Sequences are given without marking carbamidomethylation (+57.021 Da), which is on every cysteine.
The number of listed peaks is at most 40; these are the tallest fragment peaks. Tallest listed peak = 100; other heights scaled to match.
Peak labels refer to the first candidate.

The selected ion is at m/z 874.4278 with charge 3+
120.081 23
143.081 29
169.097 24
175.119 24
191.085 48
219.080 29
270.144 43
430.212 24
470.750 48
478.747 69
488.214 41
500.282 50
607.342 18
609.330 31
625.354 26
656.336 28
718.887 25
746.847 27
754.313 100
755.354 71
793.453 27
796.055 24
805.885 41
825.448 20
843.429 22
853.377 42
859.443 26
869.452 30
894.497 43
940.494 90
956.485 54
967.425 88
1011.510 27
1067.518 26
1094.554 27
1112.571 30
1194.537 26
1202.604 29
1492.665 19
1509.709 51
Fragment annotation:
mz,ion
175.119,y1
500.282,y4
754.313,y6
853.377,y7
967.425,y8
1194.537,y10
1509.709,y13
755.354,y13^2
805.885,y14^2
1067.518,y19^2
219.080,b2
488.214,b5
940.494,b9
1011.510,b10
1112.571,b11
656.336,y6-H3PO4
869.452,y8-H3PO4
1492.665,y13-NH3
746.847,y13-NH3^2
1094.554,b11-H2O
191.085,a2
169.097,PA internal
270.144,PAT internal
430.212,PFAN internal
625.354,PLELAT internal
120.081,immonium F
Hits:
1. SMPATPLELATPFANLNVSS[Phospho]PLDR, probability 80%
2. SMPATPLELATPFANLNVS[Phospho]SPLDR, probability 10%
Species: Schizosaccharomyces pombe
Precursor neutral mass: 2620.262 Da

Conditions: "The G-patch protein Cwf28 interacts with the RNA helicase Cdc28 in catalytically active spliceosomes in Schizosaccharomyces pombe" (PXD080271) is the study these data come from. Organism(s): Schizosaccharomyces pombe. Conditions of this sample: strain: h- cwf28-TAP::KanMX4; genotype: Cwf28 C-terminally TAP-tagged; material: tandem affinity purification eluate from cells; treatment: bait: Cwf28-TAP; medium: YE + 5S, 32 °C; extract: tandem affinity purification, tryptic digest. The proteins underwent trypsin digestion. Tandem mass spectra were obtained on LTQ Orbitrap Elite by means of HCD fragmentation.